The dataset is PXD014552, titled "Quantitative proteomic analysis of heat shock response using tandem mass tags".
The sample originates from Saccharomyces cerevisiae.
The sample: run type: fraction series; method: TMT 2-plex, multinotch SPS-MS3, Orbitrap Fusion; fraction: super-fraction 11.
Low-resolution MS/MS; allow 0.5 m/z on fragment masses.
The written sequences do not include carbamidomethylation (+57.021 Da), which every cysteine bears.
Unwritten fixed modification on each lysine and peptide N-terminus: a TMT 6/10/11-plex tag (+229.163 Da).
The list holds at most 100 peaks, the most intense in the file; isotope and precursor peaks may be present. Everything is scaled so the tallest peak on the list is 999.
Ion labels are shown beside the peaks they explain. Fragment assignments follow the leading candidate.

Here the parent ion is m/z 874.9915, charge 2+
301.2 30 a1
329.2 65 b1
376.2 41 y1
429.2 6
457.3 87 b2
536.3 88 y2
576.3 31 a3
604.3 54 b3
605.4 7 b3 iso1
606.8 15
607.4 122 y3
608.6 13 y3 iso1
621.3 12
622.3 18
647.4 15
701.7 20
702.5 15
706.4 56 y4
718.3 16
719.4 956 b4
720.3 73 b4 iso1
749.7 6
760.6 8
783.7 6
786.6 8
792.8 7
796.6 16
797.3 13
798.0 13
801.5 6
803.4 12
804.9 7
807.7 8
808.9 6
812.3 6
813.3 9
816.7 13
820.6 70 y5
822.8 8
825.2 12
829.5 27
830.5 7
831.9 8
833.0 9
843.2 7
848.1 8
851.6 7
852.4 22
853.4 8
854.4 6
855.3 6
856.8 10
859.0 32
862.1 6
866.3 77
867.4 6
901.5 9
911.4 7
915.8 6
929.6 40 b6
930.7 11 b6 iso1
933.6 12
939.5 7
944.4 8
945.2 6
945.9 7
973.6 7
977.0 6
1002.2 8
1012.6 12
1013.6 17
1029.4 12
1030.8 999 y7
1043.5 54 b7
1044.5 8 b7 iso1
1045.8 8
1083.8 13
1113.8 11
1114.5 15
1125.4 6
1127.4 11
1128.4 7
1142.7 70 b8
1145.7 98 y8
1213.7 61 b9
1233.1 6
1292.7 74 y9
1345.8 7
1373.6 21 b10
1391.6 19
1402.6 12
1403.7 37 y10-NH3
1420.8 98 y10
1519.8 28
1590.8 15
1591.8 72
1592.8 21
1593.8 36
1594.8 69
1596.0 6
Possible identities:
1. VQFDPLNVACK - 0.99
Modifications: only the fixed ones
Chemical formula: C73[13C]8H131N17[15N]2O21S
Calculated mass: 1747.9697 Da
Species: Saccharomyces cerevisiae
Order taken from the database: P5-L6